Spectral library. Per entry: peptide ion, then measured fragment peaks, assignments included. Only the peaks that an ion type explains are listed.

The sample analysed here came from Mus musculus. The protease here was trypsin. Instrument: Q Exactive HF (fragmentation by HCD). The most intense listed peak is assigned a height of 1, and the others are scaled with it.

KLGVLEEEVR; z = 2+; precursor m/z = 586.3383
175.120 | 0.22 (y(1))
224.177 | 0.07 (b(2)-H2O)
225.160 | 0.05 (b(2)-NH3)
242.187 | 0.07 (b(2))
274.186 | 0.21 (y(2))
532.273 | 0.08 (y(4))
577.825 | 0.09 (precursor-NH3++)
661.317 | 0.14 (y(5))
774.401 | 0.35 (y(6))
873.473 | 0.11 (y(7))
930.489 | 1.00 (y(8))
1043.575 | 0.52 (y(9))
Certainty: 99%

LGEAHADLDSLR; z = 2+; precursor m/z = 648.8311
143.118 | 0.15 (a(2))
171.113 | 0.22 (b(2))
175.119 | 0.37 (y(1))
183.076 | 0.32 (internal EA-H2O)
187.071 | 0.07 (internal GE)
201.088 | 0.10 (internal EA)
209.104 | 0.30 (internal AH)
258.109 | 0.18 (internal GEA)
280.139 | 0.05 (internal AHA)
300.157 | 0.22 (b(3))
338.144 | 0.06 (internal EAH)
375.236 | 0.49 (y(3))
463.738 | 0.75 (y(8)++)
480.259 | 0.24 (a(5))
490.260 | 0.12 (y(4))
499.257 | 0.29 (y(9)++)
508.252 | 0.23 (b(5))
554.771 | 0.07 (y(10)-H2O++)
563.774 | 0.07 (y(10)++)
579.288 | 0.12 (b(6))
592.290 | 0.22 (y(11)++)
603.346 | 0.40 (y(5))
639.820 | 0.10 (precursor-H2O++)
694.317 | 0.12 (b(7))
718.374 | 0.59 (y(6))
789.409 | 1.00 (y(7))
922.425 | 0.09 (b(9))
926.473 | 0.54 (y(8))
997.508 | 0.15 (y(9))
Certainty: 99%

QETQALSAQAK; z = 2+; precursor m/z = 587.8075
129.102 | 0.53 (y(1)-H2O)
130.086 | 0.22 (y(1)-NH3)
147.113 | 0.36 (y(1))
201.123 | 0.12 (y(2)-NH3)
218.150 | 0.36 (y(2))
230.113 | 0.63 (a(2))
240.098 | 0.34 (b(2)-H2O)
241.081 | 0.24 (b(2)-NH3)
258.109 | 0.27 (b(2))
287.135 | 0.11 (internal SAQ)
328.196 | 0.11 (y(3)-H2O)
329.183 | 0.16 (y(3)-NH3)
341.147 | 0.39 (b(3)-H2O)
342.131 | 0.23 (b(3)-NH3)
346.209 | 0.16 (y(3))
358.171 | 0.16 (internal SAQA)
359.156 | 0.16 (b(3))
399.730 | 0.12 (y(8)-H2O++)
417.246 | 0.25 (y(4))
470.189 | 0.24 (b(4)-NH3)
504.280 | 0.97 (y(5))
540.245 | 0.11 (b(5)-H2O)
541.227 | 0.31 (b(5)-NH3)
578.802 | 1.00 (precursor-H2O++)
617.363 | 0.70 (y(6))
653.324 | 0.20 (b(6)-H2O)
688.399 | 0.88 (y(7))
799.436 | 0.24 (y(8)-NH3)
816.453 | 0.16 (y(8))
917.505 | 0.58 (y(9))
939.452 | 0.17 (b(9)-H2O)
Certainty: 99%

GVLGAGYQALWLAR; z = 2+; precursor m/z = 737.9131
129.102 | 0.61 (a(2))
136.076 | 0.23 (imm(Y))
157.098 | 0.26 (b(2))
175.119 | 0.39 (y(1))
186.087 | 0.13 (internal GAG)
246.156 | 0.18 (y(2))
270.180 | 0.12 (b(3))
299.172 | 0.14 (internal LGAG)
299.207 | 0.12 (a(4))
327.202 | 0.11 (b(4))
359.240 | 0.28 (y(3))
545.321 | 0.39 (y(4))
658.403 | 0.28 (y(5))
729.443 | 0.54 (y(6))
840.470 | 0.10 (y(7)-NH3)
857.504 | 0.65 (y(7))
1020.567 | 0.48 (y(8))
1077.582 | 1.00 (y(9))
1148.618 | 0.35 (y(10))
1205.645 | 0.93 (y(11))
1318.722 | 0.15 (y(12))
Certainty: 99%